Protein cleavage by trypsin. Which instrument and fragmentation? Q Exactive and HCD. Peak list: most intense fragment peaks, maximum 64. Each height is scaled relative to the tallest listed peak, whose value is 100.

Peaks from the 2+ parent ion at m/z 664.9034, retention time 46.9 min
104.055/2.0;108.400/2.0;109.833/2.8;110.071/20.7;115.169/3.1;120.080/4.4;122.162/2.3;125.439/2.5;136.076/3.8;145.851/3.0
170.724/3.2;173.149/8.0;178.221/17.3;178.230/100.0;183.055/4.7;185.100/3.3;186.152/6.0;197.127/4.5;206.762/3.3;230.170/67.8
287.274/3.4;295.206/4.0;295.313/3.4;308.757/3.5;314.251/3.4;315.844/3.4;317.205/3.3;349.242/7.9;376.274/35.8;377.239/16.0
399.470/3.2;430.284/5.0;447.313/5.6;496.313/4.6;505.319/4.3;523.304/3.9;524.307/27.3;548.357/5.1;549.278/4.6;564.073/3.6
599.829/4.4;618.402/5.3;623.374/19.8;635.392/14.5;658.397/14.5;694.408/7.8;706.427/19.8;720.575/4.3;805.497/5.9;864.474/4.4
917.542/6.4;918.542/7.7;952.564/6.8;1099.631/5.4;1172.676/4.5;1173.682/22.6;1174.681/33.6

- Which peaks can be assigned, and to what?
  376.274	y1 +K[+229.1629]
447.313	y2 +A
548.357	y3 +T
635.392	y4 +S
706.427	y5 +A
805.497	y6 +V
952.564	y7 +F
377.239	b1 +[+229.1629]-F
524.307	b2 +F
623.374	b3 +V
694.408	b4 +A
430.284	y2-NH3
864.474	b6-H2O
349.242	a1
496.313	a2
120.080	imm. F
230.170	cleaved tag

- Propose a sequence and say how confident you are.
  [+229.1629]-FFVASTAK[+229.1629] 99%

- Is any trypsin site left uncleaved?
  No, none.

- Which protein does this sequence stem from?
  Succinate--CoA ligase [GDP-forming] subunit beta, mitochondrial (Suclg2, A0A8I6AHY6), residues 69 to 76.